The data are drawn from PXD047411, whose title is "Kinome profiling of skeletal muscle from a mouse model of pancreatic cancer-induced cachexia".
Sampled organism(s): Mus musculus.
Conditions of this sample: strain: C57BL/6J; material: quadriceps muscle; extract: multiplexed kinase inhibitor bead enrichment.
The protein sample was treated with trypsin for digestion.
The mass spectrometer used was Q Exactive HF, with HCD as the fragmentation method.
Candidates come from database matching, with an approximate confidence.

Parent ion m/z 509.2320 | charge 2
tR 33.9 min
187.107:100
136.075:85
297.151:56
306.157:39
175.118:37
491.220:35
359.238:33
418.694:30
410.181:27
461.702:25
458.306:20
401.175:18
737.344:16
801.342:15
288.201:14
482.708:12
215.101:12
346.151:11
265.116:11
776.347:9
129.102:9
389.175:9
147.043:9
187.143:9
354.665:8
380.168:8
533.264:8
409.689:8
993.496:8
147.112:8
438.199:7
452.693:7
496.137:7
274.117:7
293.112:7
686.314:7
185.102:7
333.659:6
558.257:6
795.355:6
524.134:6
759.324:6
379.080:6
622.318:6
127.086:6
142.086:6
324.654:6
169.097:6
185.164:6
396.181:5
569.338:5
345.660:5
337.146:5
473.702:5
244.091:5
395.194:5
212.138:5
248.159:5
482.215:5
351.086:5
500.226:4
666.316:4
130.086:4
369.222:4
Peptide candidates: {"YENEVALR with an aluminium ion in place of three protons (+23.958 Da) (unlocalised)": 0.90}
Precursor neutral mass: 1016.449 Da
Peak identities:
187.107:100 none
136.075:85 imm. Y
297.151:56 y5-18(2+)
306.157:39 y5(2+)
175.118:37 y1
491.220:35 none
359.238:33 y3
418.694:30 y7-18(2+)
410.181:27 none
461.702:25 none
458.306:20 y4
401.175:18 none
737.344:16 none
801.342:15 none
288.201:14 y2
482.708:12 none
215.101:12 none
346.151:11 none
265.116:11 a2
776.347:9 none
129.102:9 none
389.175:9 none
147.043:9 none
187.143:9 none
354.665:8 y6-17(2+)
380.168:8 none
533.264:8 none
409.689:8 none
993.496:8 none
147.112:8 none
438.199:7 none
452.693:7 none
496.137:7 none
274.117:7 none
293.112:7 b2
686.314:7 none
185.102:7 none
333.659:6 none
558.257:6 none
795.355:6 none
524.134:6 none
759.324:6 none
379.080:6 none
622.318:6 none
127.086:6 none
142.086:6 none
324.654:6 none
169.097:6 none
185.164:6 none
396.181:5 none
569.338:5 none
345.660:5 none
337.146:5 none
473.702:5 none
244.091:5 none
395.194:5 none
212.138:5 none
248.159:5 none
482.215:5 none
351.086:5 none
500.226:4 p-18(2+)
666.316:4 none
130.086:4 none
369.222:4 none